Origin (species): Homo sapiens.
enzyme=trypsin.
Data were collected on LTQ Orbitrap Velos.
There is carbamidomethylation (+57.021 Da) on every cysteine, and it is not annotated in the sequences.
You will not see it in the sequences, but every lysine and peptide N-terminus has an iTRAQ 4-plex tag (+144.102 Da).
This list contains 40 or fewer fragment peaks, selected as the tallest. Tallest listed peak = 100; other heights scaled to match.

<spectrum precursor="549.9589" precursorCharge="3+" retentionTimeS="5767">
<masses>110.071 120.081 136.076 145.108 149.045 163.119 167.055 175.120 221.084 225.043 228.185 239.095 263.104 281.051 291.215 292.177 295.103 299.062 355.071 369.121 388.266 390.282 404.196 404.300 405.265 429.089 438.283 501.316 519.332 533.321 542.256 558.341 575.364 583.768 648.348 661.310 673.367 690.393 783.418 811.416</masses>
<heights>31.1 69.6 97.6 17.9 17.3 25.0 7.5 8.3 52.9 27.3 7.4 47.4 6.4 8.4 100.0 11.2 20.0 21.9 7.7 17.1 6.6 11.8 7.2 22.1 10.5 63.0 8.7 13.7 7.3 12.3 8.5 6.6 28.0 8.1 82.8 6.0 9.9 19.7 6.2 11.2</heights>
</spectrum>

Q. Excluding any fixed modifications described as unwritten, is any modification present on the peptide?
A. No reportable modification.

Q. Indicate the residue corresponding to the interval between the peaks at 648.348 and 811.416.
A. Observed 163.068, residue mass 163.063, matched to tyrosine (Y).

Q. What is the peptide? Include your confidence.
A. FLQDYFDGNLK (confidence 99%)

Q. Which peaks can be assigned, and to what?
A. Imm-F 120.08; Imm-Y 136.08; int FD 263.10; y1 291.22; b1 292.18; y2 404.30; b2 405.27; y3-NH3 501.32; b3 533.32; y4-NH3 558.34; y4 575.36; b4 648.35; y5-NH3 673.37; y5 690.39; a5 783.42; b5 811.42

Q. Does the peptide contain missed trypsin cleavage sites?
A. None present.